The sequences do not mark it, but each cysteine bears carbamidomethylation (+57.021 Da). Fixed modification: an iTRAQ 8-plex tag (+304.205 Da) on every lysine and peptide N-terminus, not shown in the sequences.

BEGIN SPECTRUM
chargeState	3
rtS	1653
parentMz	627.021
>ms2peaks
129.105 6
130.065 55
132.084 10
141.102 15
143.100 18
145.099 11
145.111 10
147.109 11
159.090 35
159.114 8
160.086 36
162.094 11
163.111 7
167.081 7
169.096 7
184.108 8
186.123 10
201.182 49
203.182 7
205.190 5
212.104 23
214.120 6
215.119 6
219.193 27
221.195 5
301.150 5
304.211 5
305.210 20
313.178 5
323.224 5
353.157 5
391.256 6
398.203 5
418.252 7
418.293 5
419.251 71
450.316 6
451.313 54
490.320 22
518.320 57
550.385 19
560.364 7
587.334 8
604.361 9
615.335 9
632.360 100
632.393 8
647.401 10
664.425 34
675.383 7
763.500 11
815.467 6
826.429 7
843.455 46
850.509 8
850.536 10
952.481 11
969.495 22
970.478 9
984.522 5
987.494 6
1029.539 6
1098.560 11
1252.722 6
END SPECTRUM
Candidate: NVNPNWSVNVK [99%]
Mods: only the fixed ones
Formula: C70[13C]14H135N23[15N]2O23
Intensity explained: 52%
Bonds covered: 9 of 10
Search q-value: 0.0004
Observed mass: 1878.041 Da
Fragment matches: immonium W at 159.09; int. SVN at 301.15; intact tag at 305.21; a1 at 391.26; b1 at 419.25; y1 at 451.31; a2 at 490.32; b2 at 518.32; y2 at 550.39; a3 at 604.36; b3-17 at 615.34; b3 at 632.36; y3-17 at 647.40; y3 at 664.43; y4 at 763.50; a5 at 815.47; b5-17 at 826.43; b5 at 843.46; y5 at 850.54; b6 at 1029.54; b7-18 at 1098.56

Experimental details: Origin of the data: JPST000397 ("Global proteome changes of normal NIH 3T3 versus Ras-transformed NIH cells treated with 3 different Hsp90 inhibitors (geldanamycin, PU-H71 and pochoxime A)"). The sample was obtained from Mus musculus. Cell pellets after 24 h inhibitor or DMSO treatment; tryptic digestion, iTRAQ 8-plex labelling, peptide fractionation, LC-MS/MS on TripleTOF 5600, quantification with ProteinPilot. Sample details: material: cultured fibroblast cells; time: 24 h treatment; medium: DMEM with 10% fetal bovine serum; mixed in run: normal NIH-3T3 and Ras-transformed NIH-3T3 cells treated with vehicle (DMSO), geldanamycin, PU-H71 or pochoxime A. Enzyme used for proteolysis: trypsin. Instrument of acquisition: TripleTOF 5600.